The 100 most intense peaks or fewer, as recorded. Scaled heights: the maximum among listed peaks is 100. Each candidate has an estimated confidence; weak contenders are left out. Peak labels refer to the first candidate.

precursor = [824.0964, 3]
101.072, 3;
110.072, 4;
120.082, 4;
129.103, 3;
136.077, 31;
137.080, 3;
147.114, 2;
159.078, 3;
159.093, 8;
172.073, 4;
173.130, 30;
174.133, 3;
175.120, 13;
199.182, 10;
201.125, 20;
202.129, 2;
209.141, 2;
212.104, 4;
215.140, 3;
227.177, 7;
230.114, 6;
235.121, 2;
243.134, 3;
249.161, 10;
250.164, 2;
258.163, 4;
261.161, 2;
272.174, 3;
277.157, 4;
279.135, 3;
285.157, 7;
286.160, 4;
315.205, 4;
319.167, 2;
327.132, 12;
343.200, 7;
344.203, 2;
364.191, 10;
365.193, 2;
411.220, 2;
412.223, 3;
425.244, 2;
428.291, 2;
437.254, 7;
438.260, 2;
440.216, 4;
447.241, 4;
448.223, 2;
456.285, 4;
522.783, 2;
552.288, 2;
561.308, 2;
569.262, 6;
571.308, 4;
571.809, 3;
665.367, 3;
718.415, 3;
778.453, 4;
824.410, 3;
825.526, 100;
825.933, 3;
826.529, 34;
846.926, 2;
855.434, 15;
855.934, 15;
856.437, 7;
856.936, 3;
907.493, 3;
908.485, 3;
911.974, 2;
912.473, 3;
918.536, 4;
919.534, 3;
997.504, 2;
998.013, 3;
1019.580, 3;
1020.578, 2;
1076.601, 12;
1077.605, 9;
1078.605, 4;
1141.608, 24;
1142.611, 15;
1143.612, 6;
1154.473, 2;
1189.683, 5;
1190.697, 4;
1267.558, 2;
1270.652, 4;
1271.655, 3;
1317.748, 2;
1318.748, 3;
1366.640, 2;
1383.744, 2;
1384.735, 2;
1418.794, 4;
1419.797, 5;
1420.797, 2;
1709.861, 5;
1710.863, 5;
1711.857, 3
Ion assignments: 175.120 = y1, 437.254 = y3, 665.367 = y5, 778.453 = y6, 907.493 = y7, 522.783 = y8++, 1141.608 = y9, 571.308 = y9++, 1270.652 = y10, 1383.744 = y11, 1709.861 = y14, 855.434 = y14++, 911.974 = y15++, 997.504 = y17++, 201.125 = b2, 364.191 = b3, 846.926 = b15++, 173.130 = a2, 172.073 = int(GN), 199.182 = int(LL-CO), 212.104 = int(PN), 215.140 = int(LE-CO), 227.177 = int(LL), 235.121 = int(PH), 243.134 = int(LE), 249.161 = int(YL-CO), 277.157 = int(YL), 285.157 = int(LGN), 327.132 = int(PND), 440.216 = int(LPND), 448.223 = int(YLGN), 569.262 = int(PNDLE), 110.072 = imm(H), 136.077 = imm(Y), 137.080 = imm(Y) M+1, 174.133 = a2 M+1, 202.129 = b2 M+1, 250.164 = int(YL-CO) M+1, 365.193 = b3 M+1, 438.260 = y3 M+1, 571.809 = y9++ M+1, 855.934 = y14++ M+1, 856.437 = y14++ M+2, 856.936 = y14++ M+3, 912.473 = y15++ M+1, 998.013 = y17++ M+1, 1142.611 = y9 M+1, 1143.612 = y9 M+2, 1271.655 = y10 M+1, 1710.863 = y14 M+1, 1711.857 = y14 M+2
Best hit: TVYLGNLPNDLEPHELLDYVR - 0.99
Modified residues: none | Chemical formula: C112H172N28O35 | Monoisotopic mass: 2469.2540 Da | Precursor error: +5.4 ppm | Cleavages seen: 14 of 20 | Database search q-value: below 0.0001 | Stretches of unproven order: T1-V2, G5-N6, P8-D10, L17-D18, Y19-V20

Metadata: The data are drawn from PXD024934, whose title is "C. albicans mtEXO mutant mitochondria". The sample originates from Candida albicans. Sample conditions: material: isolated mitochondria; extract: FASP trypsin digest. Proteins were digested with trypsin. Instrument and fragmentation method: LTQ Orbitrap Elite, HCD.